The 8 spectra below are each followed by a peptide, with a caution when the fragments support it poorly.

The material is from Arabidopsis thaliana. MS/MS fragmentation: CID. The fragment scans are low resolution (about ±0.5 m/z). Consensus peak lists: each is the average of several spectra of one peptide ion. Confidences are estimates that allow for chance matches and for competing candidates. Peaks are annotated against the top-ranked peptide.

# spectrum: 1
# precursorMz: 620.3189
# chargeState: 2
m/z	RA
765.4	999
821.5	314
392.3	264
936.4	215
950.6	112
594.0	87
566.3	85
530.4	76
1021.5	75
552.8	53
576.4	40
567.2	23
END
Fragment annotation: 566.3 (y(5)) | 765.4 (y(8) +AAG) | 821.5 (b(6)) | 567.2 (y(5)+i)
Top hit: [iTRAQ8plex]-GIAAGM[Oxidation]QNTG (0.90)
Order not shown by the fragments: G1-I2, A3-G5, Q7-G10

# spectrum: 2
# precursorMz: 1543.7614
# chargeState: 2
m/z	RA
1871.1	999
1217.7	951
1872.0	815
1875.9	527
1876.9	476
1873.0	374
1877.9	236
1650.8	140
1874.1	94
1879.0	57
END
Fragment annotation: 1875.9 (y(17)) | 1871.1 (b(15)) | 1872.0 (b(15)+i) | 1876.9 (y(17)+i)
Top hit: [iTRAQ8plex]-GAQQVNLPVPEGC[Carbamidomethyl]TDPVAENFDPTAR (0.60)

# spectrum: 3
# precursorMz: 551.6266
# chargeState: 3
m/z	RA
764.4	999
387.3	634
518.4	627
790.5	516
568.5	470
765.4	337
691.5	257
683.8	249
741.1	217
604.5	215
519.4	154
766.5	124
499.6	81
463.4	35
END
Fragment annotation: 387.3 (y(3) +IVR) | 518.4 (y(4) +M) | 764.4 (y(6) +DM) | 604.5 (b(3) +[iTRAQ8plex]-EVA) | 790.5 (b(5) +EG) | 568.5 (b(8)²⁺ +VDM) | 519.4 (y(4)+i) | 765.4 (y(6)+i)
Top hit: [iTRAQ8plex]-EVAEGVDMMIVR (0.70) / [iTRAQ8plex]-EVAQ[Deamidated]GVDMMIVR (0.20)
The fragments do not clearly separate these candidates.

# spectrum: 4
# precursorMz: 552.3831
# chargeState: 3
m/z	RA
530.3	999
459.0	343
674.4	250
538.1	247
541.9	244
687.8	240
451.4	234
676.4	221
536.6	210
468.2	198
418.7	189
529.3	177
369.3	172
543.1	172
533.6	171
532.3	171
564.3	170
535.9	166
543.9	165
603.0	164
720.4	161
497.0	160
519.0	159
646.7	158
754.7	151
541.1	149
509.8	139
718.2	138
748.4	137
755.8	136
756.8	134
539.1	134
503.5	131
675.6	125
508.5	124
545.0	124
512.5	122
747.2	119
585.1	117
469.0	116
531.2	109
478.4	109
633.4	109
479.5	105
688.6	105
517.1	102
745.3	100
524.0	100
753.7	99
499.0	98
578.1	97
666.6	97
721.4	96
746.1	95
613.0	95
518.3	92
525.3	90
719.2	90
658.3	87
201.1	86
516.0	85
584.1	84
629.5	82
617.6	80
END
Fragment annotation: 564.3 (y(2) +IK[iTRAQ8plex]) | 720.4 (y(4) +GV) | 497.0 (b(4)²⁺) | 603.0 (b(6)²⁺ +VI) | 721.4 (y(4)+i)
Top hit: [iTRAQ8plex]-K[iTRAQ8plex]VVGVIK[iTRAQ8plex] (0.98)
Order not shown by the fragments: K1-V3

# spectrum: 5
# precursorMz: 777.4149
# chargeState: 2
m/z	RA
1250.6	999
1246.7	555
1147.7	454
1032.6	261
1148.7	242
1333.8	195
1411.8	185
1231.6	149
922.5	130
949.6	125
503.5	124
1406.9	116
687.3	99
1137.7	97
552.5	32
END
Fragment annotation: 1250.6 (b(9))
Top hit: [iTRAQ8plex]-SLQNFEIGGER (0.60)

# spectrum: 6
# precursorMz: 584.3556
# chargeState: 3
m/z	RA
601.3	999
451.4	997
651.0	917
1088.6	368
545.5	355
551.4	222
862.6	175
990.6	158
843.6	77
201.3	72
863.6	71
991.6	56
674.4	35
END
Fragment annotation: 451.4 (y(1) +K[iTRAQ8plex]) | 674.4 (b(3) +[iTRAQ8plex]-QLQ) | 1088.6 (b(7)) | 601.3 (b(8)²⁺ +I) | 651.0 (b(9)²⁺ +V)
Top hit: [iTRAQ8plex]-QLQAEDVIVK[iTRAQ8plex] (0.90)
Order not shown by the fragments: Q1-Q3, A4-V7

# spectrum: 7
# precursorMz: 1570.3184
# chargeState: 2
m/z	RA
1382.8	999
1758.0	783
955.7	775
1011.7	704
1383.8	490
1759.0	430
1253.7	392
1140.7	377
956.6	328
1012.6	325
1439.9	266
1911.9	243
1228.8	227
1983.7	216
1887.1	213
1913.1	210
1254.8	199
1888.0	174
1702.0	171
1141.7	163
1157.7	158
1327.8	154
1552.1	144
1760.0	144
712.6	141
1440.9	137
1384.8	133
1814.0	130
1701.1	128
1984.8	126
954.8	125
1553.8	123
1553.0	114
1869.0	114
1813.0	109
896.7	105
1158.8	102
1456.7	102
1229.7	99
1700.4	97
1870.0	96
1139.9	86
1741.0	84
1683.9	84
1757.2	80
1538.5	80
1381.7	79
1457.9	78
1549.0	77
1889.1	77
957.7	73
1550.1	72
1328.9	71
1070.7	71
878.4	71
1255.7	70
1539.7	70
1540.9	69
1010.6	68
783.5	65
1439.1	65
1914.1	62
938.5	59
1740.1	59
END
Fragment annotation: 712.6 (y(3) +NFK[iTRAQ8plex]) | 955.7 (y(6) +GSV) | 1070.7 (y(7) +D) | 1157.7 (y(8) +S) | 1228.8 (y(9) +A) | 1327.8 (y(10) +V) | 1701.1 (y(13) +PFE) | 1758.0 (y(14) +G) | 1887.1 (y(15) +E) | 783.5 (b(4)) | 896.7 (b(5) +L) | 1011.7 (b(6) +D) | 1140.7 (b(7) +E) | 1253.7 (b(8) +I) | 1382.8 (b(9) +E) | 1439.9 (b(10) +G) | 1813.0 (b(13) +PFE) | 938.5 (y(6)-NH3) | 1740.1 (y(14)-H2O) | 1741.0 (y(14)-NH3) | 1869.0 (y(15)-H2O) | 1683.9 (b(12) or y(13)-NH3) | 956.6 (y(6)+i) | 1012.6 (b(6)+i) | 1141.7 (b(7)+i) | 1158.8 (y(8)+i) | 1229.7 (y(9)+i) | 1254.8 (b(8)+i) | 1328.9 (y(10)+i) | 1383.8 (b(9)+i) | 1440.9 (b(10)+i) | 1759.0 (y(14)+i) | 1814.0 (b(13)+i) | 1870.0 (y(15)-H2O+i) | 1888.0 (y(15)+i)
Top hit: [iTRAQ8plex]-LTYTLDEIEGPFEVASDGSVNFK[iTRAQ8plex] (0.99)
Order not shown by the fragments: L1-T4, P11-E13, G18-V20, N21-K23

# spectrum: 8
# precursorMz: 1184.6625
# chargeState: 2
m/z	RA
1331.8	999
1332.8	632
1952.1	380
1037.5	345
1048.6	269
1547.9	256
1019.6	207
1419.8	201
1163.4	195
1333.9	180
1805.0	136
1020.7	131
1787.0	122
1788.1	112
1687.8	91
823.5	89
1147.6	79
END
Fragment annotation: 1048.6 (y(9)) | 1147.6 (y(10) +V) | 1331.8 (y(12) +PS) | 1037.5 (b(6)) | 1419.8 (b(10)) | 1019.6 (b(6)-H2O) | 1020.7 (b(6)-H2O+i) | 1332.8 (y(12)+i)
Top hit: [iTRAQ8plex]-LFQENTPSVVYITNLAVR (0.60)